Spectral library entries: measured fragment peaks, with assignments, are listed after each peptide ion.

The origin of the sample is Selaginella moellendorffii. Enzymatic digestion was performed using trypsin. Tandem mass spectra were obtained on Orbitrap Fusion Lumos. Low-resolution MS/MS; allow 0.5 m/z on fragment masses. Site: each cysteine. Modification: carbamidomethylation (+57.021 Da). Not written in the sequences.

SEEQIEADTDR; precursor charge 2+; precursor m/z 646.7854
x 464.36 | abundance 7; x 474.28 | abundance 18 | assignment b4; x 506.38 | abundance 30 | assignment y4
x 524.21 | abundance 7; x 537.89 | abundance 7; x 538.88 | abundance 9 | assignment y9++
x 553.17 | abundance 12; x 554.56 | abundance 8; x 559.54 | abundance 8
x 569.45 | abundance 15 | assignment b5-H2O; x 570.29 | abundance 13; x 571.14 | abundance 7
x 573.07 | abundance 16; x 577.38 | abundance 39 | assignment y5; x 582.26 | abundance 16
x 587.50 | abundance 43 | assignment b5; x 588.38 | abundance 9 | assignment b5 isotope; x 597.59 | abundance 12
x 599.40 | abundance 15; x 601.28 | abundance 8; x 601.93 | abundance 7
x 605.92 | abundance 8; x 611.54 | abundance 7; x 612.24 | abundance 12
x 614.64 | abundance 20; x 615.56 | abundance 20; x 616.48 | abundance 8
x 617.91 | abundance 15; x 619.57 | abundance 14; x 620.47 | abundance 11
x 621.48 | abundance 7; x 624.66 | abundance 31; x 625.34 | abundance 10
x 626.34 | abundance 12; x 627.39 | abundance 24; x 628.59 | abundance 34
x 629.46 | abundance 57; x 630.24 | abundance 13; x 631.17 | abundance 8
x 632.38 | abundance 20; x 635.08 | abundance 32; x 637.20 | abundance 67
x 638.07 | abundance 88 | assignment p-H2O++; x 638.96 | abundance 10; x 640.00 | abundance 7
x 706.45 | abundance 100 | assignment y6; x 707.46 | abundance 33 | assignment y6 isotope; x 716.47 | abundance 21 | assignment b6
x 717.86 | abundance 7; x 735.81 | abundance 7; x 754.09 | abundance 8
x 787.42 | abundance 15 | assignment b7; x 788.58 | abundance 15; x 789.76 | abundance 20
x 798.24 | abundance 7; x 819.56 | abundance 53 | assignment y7; x 820.68 | abundance 11 | assignment y7 isotope
x 857.47 | abundance 7; x 875.70 | abundance 8; x 879.93 | abundance 7
x 947.68 | abundance 20 | assignment y8; x 988.27 | abundance 7; x 1076.70 | abundance 17 | assignment y9
x 1077.99 | abundance 8
Confidence in the match: very high

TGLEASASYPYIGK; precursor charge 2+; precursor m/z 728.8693
x 470.39 | abundance 22; x 566.39 | abundance 19; x 574.44 | abundance 30
x 577.57 | abundance 50 | assignment y5; x 578.62 | abundance 20 | assignment y5 isotope; x 598.57 | abundance 24
x 612.45 | abundance 28 | assignment b7-H2O; x 643.76 | abundance 31; x 650.14 | abundance 23 | assignment y12++
x 656.80 | abundance 29; x 660.57 | abundance 20; x 662.68 | abundance 38
x 663.41 | abundance 23; x 667.45 | abundance 31; x 677.37 | abundance 22
x 681.66 | abundance 18; x 694.30 | abundance 18; x 695.50 | abundance 19
x 696.68 | abundance 48; x 697.40 | abundance 20; x 699.06 | abundance 26
x 701.91 | abundance 21; x 706.72 | abundance 33; x 708.40 | abundance 40
x 710.29 | abundance 36; x 711.04 | abundance 97; x 711.85 | abundance 64
x 713.10 | abundance 44; x 714.10 | abundance 45; x 716.79 | abundance 58
x 717.45 | abundance 40 | assignment b8; x 718.21 | abundance 21; x 719.23 | abundance 59
x 720.11 | abundance 100 | assignment p-H2O++; x 740.62 | abundance 35 | assignment y6; x 760.58 | abundance 28
x 773.39 | abundance 19; x 811.01 | abundance 22; x 827.51 | abundance 85 | assignment y7
x 828.45 | abundance 19 | assignment y7 isotope; x 845.84 | abundance 27; x 846.77 | abundance 24
x 851.86 | abundance 24; x 853.74 | abundance 20; x 862.43 | abundance 32
x 880.45 | abundance 19 | assignment b9; x 892.52 | abundance 26; x 898.82 | abundance 43 | assignment y8
x 899.86 | abundance 22 | assignment y8 isotope; x 918.39 | abundance 19; x 927.87 | abundance 20
x 965.50 | abundance 20; x 966.72 | abundance 21; x 967.81 | abundance 22
x 985.77 | abundance 82 | assignment y9; x 986.68 | abundance 38 | assignment y9 isotope; x 987.73 | abundance 18
x 1056.75 | abundance 35 | assignment y10; x 1057.73 | abundance 22 | assignment y10 isotope; x 1065.75 | abundance 26
x 1066.88 | abundance 18; x 1173.90 | abundance 24; x 1253.92 | abundance 25 | assignment b12
x 1255.00 | abundance 19 | assignment b12 isotope
Confidence in the match: very high

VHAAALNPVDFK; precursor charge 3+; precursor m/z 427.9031
x 185.18 | abundance 7; x 268.37 | abundance 17; x 282.48 | abundance 25 | assignment b6++
x 290.24 | abundance 13 | assignment b3-H2O; x 294.24 | abundance 12 | assignment y2; x 303.20 | abundance 59 | assignment y5++
x 317.20 | abundance 13; x 325.37 | abundance 24; x 330.92 | abundance 37
x 338.36 | abundance 12; x 339.40 | abundance 74 | assignment b7++; x 342.07 | abundance 10
x 343.23 | abundance 12; x 351.59 | abundance 7; x 354.15 | abundance 8
x 359.10 | abundance 8; x 360.39 | abundance 30 | assignment y6++; x 370.08 | abundance 20
x 380.79 | abundance 8; x 395.35 | abundance 10; x 401.78 | abundance 7
x 405.38 | abundance 10; x 409.23 | abundance 30 | assignment y3; x 410.30 | abundance 33
x 413.25 | abundance 11; x 416.79 | abundance 21 | assignment y7++; x 417.45 | abundance 10
x 418.65 | abundance 23; x 419.43 | abundance 26; x 421.17 | abundance 8
x 422.04 | abundance 19; x 450.39 | abundance 11 | assignment b5; x 458.38 | abundance 7
x 464.35 | abundance 7; x 475.67 | abundance 8; x 486.56 | abundance 13
x 495.19 | abundance 28; x 502.64 | abundance 9; x 505.79 | abundance 9
x 508.24 | abundance 8 | assignment y4; x 540.45 | abundance 7; x 550.30 | abundance 12
x 552.75 | abundance 7; x 555.51 | abundance 24; x 556.43 | abundance 8
x 563.44 | abundance 27 | assignment b6; x 564.43 | abundance 15; x 570.55 | abundance 9
x 577.23 | abundance 10; x 579.53 | abundance 9; x 586.51 | abundance 16
x 597.67 | abundance 8; x 599.47 | abundance 8; x 605.42 | abundance 100 | assignment y5
x 606.45 | abundance 46 | assignment y5 isotope; x 608.66 | abundance 7; x 670.62 | abundance 16
x 671.49 | abundance 7; x 675.61 | abundance 9; x 677.38 | abundance 41 | assignment b7
x 678.51 | abundance 14 | assignment b7 isotope; x 683.59 | abundance 13; x 685.55 | abundance 15
x 687.50 | abundance 7
Confidence in the match: very high

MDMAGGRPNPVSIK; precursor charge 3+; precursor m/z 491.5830
x 247.15 | abundance 15 | assignment b2; x 378.17 | abundance 13 | assignment b3; x 384.48 | abundance 18
x 385.37 | abundance 5; x 389.92 | abundance 10; x 403.32 | abundance 6
x 409.95 | abundance 18 | assignment y12+++; x 412.65 | abundance 4; x 427.66 | abundance 8
x 431.17 | abundance 6 | assignment b4-H2O; x 432.58 | abundance 6; x 442.00 | abundance 6
x 449.26 | abundance 9 | assignment b4; x 451.53 | abundance 8; x 453.26 | abundance 4
x 456.73 | abundance 7; x 458.74 | abundance 4; x 466.13 | abundance 7
x 469.35 | abundance 7; x 470.21 | abundance 5; x 471.05 | abundance 5
x 473.16 | abundance 12; x 474.08 | abundance 19; x 475.55 | abundance 6
x 476.26 | abundance 9; x 477.50 | abundance 4; x 478.81 | abundance 8
x 479.64 | abundance 8; x 481.62 | abundance 11; x 482.49 | abundance 78
x 483.46 | abundance 20; x 484.45 | abundance 18; x 485.37 | abundance 13
x 486.04 | abundance 5; x 506.28 | abundance 6 | assignment b5; x 513.06 | abundance 92 | assignment y10++
x 514.01 | abundance 9; x 548.57 | abundance 67 | assignment y11++; x 549.36 | abundance 7
x 555.12 | abundance 4; x 578.42 | abundance 6; x 579.68 | abundance 7
x 589.29 | abundance 5; x 597.60 | abundance 9; x 598.53 | abundance 5
x 602.92 | abundance 4; x 606.08 | abundance 5; x 612.65 | abundance 6
x 614.12 | abundance 100 | assignment y12++; x 614.97 | abundance 15; x 646.51 | abundance 5
x 647.40 | abundance 5; x 658.49 | abundance 6; x 670.77 | abundance 4
x 671.65 | abundance 89 | assignment y13++; x 672.54 | abundance 19; x 676.76 | abundance 5
x 748.67 | abundance 6; x 760.64 | abundance 6; x 767.63 | abundance 8
x 778.55 | abundance 32; x 779.60 | abundance 18; x 835.75 | abundance 4
x 882.74 | abundance 7
Confidence in the match: very high